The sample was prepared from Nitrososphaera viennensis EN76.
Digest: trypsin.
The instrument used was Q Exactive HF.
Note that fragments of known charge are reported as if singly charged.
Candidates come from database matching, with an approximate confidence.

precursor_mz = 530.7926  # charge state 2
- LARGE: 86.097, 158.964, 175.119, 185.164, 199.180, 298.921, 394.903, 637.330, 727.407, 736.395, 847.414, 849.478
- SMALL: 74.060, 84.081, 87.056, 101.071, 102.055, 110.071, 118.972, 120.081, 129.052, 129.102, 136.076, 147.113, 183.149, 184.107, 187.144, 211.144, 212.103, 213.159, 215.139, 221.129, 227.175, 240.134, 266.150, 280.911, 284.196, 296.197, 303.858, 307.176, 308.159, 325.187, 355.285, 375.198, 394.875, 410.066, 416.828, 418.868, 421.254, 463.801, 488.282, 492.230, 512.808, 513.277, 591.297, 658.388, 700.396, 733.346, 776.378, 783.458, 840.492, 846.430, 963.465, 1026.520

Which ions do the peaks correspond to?
175.119  y1
421.254  y3
637.330  y5
736.395  y6
849.478  y7
212.103  b2
325.187  b3
307.176  b3-18
308.159  b3-17
87.056  a1
184.107  a2
86.097  imm(L/I)
102.055  imm(E)
120.081  imm(F)

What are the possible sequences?
NPLVSEFVR, probability 99%

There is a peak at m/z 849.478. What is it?
mz=849.478; ion=y7; description=the last 7 residues (LVSEFVR), charge 1+

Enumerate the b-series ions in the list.
b2 and b3.